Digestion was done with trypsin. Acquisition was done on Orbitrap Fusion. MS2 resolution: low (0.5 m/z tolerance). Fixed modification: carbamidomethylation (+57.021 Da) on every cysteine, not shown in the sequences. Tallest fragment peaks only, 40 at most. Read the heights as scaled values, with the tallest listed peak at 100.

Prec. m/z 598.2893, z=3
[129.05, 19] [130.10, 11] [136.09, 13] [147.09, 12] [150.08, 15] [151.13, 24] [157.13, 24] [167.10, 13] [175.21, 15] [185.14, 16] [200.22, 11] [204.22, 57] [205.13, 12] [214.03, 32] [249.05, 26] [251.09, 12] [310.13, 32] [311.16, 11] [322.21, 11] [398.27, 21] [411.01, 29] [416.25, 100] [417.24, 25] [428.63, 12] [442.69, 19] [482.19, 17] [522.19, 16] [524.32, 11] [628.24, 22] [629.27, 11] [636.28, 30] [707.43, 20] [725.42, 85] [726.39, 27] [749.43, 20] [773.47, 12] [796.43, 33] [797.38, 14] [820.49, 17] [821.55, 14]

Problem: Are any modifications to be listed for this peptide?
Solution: Yes. Modification entry: oxidation on M2.

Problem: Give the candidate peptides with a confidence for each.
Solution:
1) TM[Oxidation]AENLAHIAPPDPDGK | very strong

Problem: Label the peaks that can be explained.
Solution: 147.09 y1, 204.22 y2, 416.25 y4, 628.24 y6, 725.42 y7, 796.43 y8, 249.05 b2, 442.69 b8²⁺, 398.27 y4-H2O, 417.24 y4 isotope, 629.27 y6 isotope, 726.39 y7 isotope, 797.38 y8 isotope

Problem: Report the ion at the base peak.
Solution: Peak at m/z 416.25, assigned y4: the last 4 residues (PDGK), charge 1+.

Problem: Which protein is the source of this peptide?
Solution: Dihydroxy-acid dehydratase (ilvD, I7FCR6), residues 363 to 379.